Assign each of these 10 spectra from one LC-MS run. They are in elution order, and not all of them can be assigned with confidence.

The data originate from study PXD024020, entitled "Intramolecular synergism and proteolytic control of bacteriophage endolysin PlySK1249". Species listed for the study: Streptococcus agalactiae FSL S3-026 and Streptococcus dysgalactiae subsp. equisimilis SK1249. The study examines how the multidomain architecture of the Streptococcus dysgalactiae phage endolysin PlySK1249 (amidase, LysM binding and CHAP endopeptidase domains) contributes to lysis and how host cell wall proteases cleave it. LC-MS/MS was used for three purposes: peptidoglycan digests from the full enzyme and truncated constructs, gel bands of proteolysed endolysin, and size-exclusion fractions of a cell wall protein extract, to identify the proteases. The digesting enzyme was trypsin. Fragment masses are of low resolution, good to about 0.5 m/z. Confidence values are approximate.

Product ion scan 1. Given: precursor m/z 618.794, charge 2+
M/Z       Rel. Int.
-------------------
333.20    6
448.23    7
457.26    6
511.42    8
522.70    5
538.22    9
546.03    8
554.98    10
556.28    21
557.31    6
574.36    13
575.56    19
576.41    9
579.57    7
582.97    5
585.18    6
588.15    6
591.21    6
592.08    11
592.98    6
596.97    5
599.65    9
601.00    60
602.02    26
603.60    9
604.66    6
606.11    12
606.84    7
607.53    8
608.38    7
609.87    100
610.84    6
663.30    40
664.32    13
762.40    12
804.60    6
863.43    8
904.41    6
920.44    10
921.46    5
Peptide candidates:
  AGSTGTVSQDGTR (99%)
Peak assignments: 333.20: y3, 448.23: y4, 457.26: b6-H2O, 511.42: y10++, 554.98: y11++, 556.28: b7-H2O, 574.36: b7, 609.87: precursor-H2O++, 663.30: y6, 664.32: y6 M+1, 762.40: y7, 863.43: y8, 904.41: b10, 920.44: y9, 921.46: y9 M+1

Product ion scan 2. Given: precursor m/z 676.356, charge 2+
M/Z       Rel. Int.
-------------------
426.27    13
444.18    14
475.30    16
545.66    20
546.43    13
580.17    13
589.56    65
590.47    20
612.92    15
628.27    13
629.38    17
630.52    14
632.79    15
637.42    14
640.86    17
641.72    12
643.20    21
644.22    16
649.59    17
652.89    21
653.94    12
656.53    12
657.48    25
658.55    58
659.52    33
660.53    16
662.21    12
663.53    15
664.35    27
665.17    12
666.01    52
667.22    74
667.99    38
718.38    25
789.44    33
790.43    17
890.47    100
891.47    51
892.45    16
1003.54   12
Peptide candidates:
  SSSSITANESLKK (99%)
Peak assignments: 444.18: b5-H2O, 475.30: y4, 589.56: y11++, 632.79: y12++, 667.22: precursor-H2O++, 718.38: y6, 789.44: y7, 790.43: y7 M+1, 890.47: y8, 891.47: y8 M+1, 1003.54: y9

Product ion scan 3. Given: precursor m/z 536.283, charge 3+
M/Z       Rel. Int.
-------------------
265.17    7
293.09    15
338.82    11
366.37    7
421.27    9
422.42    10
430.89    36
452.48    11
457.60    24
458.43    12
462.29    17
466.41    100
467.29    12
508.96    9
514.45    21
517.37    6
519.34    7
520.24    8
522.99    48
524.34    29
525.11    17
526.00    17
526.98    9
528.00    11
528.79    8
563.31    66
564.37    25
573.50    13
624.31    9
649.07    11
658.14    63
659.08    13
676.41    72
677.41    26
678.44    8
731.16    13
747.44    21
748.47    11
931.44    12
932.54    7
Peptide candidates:
  YEKPVNEAITSVEK (99%)
Peak assignments: 265.17: a2, 293.09: b2, 338.82: y6++, 366.37: b6++, 421.27: b3, 430.89: b7++, 462.29: y4, 466.41: b8++, 522.99: b9++, 563.31: y5, 564.37: y5 M+1, 573.50: b10++, 658.14: y12++, 676.41: y6, 677.41: y6 M+1, 731.16: b13++, 747.44: y7, 748.47: y7 M+1, 931.44: b8, 932.54: b8 M+1

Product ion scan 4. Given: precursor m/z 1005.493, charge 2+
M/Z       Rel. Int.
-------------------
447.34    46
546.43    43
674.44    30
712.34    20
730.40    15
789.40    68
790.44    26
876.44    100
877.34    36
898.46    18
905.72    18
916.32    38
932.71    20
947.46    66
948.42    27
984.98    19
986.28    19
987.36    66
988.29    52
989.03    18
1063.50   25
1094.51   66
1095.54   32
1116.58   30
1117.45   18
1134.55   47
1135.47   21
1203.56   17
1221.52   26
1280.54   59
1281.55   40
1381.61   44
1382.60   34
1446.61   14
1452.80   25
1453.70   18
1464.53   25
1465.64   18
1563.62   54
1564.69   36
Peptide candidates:
  VTSAAQATGEFASN(deam)QVSNVK (90%)
  VTSAAQATGEFASNQ(deam)VSNVK (5%)
Peak assignments, assuming the first: 447.34: y4, 546.43: y5, 674.44: y6, 712.34: b8-H2O, 730.40: b8, 789.40: y7, 790.44: y7 M+1, 876.44: y8, 877.34: y8 M+1, 898.46: b10-H2O, 905.72: y18++, 916.32: b10, 947.46: y9, 948.42: y9 M+1, 1063.50: b11, 1094.51: y10, 1095.54: y10 M+1, 1116.58: b12-H2O, 1134.55: b12, 1135.47: b12 M+1, 1203.56: b13-H2O, 1221.52: b13, 1280.54: y12, 1281.55: y12 M+1, 1381.61: y13, 1382.60: y13 M+1, 1446.61: b15-H2O, 1452.80: y14, 1453.70: y14 M+1, 1464.53: b15, 1465.64: b15 M+1, 1563.62: b16, 1564.69: b16 M+1

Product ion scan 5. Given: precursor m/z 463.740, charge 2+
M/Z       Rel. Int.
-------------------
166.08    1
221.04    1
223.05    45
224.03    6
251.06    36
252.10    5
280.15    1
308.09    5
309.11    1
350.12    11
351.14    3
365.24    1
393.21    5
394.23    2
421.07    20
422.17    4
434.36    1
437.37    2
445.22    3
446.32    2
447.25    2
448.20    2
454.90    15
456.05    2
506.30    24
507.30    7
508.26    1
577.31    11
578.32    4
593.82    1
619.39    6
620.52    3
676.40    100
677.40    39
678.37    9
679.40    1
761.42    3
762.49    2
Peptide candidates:
  SYGIRPSF (99%)
Peak assignments: 166.08: y1, 223.05: a2, 251.06: b2, 280.15: a3, 308.09: b3, 350.12: y3, 351.14: y3 M+1, 393.21: a4, 421.07: b4, 422.17: b4 M+1, 454.90: precursor-H2O++, 506.30: y4, 507.30: y4 M+1, 577.31: b5, 578.32: b5 M+1, 619.39: y5, 620.52: y5 M+1, 676.40: y6, 677.40: y6 M+1, 761.42: b7, 762.49: b7 M+1

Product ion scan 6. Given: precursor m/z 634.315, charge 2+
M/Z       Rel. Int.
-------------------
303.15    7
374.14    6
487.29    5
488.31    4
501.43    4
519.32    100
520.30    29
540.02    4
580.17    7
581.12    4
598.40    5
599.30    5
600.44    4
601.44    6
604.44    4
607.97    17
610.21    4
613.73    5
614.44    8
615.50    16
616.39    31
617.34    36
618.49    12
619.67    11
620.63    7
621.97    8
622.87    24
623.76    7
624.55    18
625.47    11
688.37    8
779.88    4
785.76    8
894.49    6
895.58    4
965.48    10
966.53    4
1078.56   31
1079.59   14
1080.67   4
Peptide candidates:
  VTDTYSNLAIGN (90%)
Peak assignments: 303.15: y3, 374.14: y4, 487.29: y5, 580.17: b5, 601.44: y6, 688.37: y7, 894.49: b8, 895.58: b8 M+1, 965.48: b9, 966.53: b9 M+1, 1078.56: b10, 1079.59: b10 M+1

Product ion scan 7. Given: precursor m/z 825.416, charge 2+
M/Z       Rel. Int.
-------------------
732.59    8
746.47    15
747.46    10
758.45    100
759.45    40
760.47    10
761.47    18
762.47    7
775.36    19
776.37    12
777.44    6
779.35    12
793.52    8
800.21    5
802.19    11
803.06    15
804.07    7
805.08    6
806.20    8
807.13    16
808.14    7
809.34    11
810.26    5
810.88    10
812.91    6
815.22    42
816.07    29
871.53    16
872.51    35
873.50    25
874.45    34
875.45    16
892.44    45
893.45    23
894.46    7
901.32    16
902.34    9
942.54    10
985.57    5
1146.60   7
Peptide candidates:
  SVEGMGFAIPSNDVVK (90%)
Peak assignments: 732.59: y14++, 758.45: y7, 759.45: y7 M+1, 779.35: b8, 871.53: y8, 874.45: b9-H2O, 875.45: b9-H2O M+1, 892.44: b9, 893.45: b9 M+1, 942.54: y9, 1146.60: y11

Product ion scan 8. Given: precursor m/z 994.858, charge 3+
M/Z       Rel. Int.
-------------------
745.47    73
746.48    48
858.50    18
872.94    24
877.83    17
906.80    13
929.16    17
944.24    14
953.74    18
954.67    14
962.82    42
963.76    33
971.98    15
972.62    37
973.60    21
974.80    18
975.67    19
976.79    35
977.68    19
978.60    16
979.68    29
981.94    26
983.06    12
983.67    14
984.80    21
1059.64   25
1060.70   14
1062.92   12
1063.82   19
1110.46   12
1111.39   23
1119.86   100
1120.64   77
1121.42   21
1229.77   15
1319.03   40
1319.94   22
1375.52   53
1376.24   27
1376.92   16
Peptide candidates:
  LESNGQVERPALGISMAGLSNLPSDVISK (90%)
Peak assignments: 745.47: y7, 858.50: y8, 877.83: b17++, 953.74: b19-H2O++, 962.82: b19++, 972.62: y9, 973.60: y9 M+1, 1059.64: y10, 1060.70: y10 M+1, 1063.82: y21++, 1110.46: b10, 1119.86: b22++, 1229.77: y12, 1319.03: b26++, 1375.52: b27++

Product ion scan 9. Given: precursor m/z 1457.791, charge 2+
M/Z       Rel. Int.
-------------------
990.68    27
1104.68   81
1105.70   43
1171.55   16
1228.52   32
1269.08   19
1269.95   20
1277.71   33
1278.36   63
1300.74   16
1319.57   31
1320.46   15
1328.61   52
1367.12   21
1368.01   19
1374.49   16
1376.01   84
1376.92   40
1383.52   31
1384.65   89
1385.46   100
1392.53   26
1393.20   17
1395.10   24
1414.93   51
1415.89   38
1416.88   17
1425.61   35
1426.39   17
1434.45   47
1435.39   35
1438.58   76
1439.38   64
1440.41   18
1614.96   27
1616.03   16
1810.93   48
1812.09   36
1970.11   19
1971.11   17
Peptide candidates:
  AITHAVGVQLNPNVTVQQVDQEIVTLQ (90%)
Peak assignments: 990.68: b10, 1104.68: b11, 1105.70: b11 M+1, 1277.71: b24++, 1300.74: y11, 1414.93: b14, 1415.89: b14 M+1, 1614.96: b16, 1616.03: b16 M+1, 1810.93: y16, 1812.09: y16 M+1, 1970.11: b19, 1971.11: b19 M+1

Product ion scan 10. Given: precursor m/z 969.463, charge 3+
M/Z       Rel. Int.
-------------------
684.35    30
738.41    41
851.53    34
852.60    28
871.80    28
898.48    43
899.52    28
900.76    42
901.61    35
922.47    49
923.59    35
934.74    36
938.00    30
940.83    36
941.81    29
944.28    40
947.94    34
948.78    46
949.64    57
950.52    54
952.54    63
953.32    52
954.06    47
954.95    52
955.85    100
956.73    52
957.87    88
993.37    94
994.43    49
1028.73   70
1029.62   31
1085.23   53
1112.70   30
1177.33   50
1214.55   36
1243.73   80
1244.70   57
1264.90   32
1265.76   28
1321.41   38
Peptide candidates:
  GVGQGADVTISAEGADADDAIAAIEETMTK (60%)
Peak assignments: 684.35: b8, 738.41: y6, 851.53: y7, 898.48: b10, 899.52: b10 M+1, 922.47: y8, 923.59: y8 M+1, 957.87: b21++, 993.37: y9 or b22++, 1028.73: b23++, 1085.23: b24++, 1264.90: b27++